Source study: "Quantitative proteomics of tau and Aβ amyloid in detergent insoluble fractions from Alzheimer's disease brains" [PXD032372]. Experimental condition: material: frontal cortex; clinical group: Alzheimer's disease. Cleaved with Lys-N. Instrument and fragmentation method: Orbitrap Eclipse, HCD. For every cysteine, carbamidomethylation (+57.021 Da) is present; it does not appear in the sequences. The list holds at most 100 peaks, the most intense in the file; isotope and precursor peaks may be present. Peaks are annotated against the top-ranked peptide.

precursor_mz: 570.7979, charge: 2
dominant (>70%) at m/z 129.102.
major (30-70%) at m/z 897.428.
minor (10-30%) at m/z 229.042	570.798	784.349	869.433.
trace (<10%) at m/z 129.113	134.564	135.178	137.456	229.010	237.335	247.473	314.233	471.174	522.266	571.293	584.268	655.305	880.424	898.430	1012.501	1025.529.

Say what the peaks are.
y9 at 1012.501, b6 at 655.305, b7 at 784.349, b8 at 897.428, b9 at 1025.529, a8 at 869.433, precursor^2 at 570.798, PDEE internal at 471.174, b8+i at 898.430

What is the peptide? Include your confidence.
KGQPDEELKP (near certain, 99%)

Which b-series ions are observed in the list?
b6, b7, b8 and b9.

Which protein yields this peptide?
Tyrosine--tRNA ligase, cytoplasmic (YARS1, P54577), residues 474 to 483.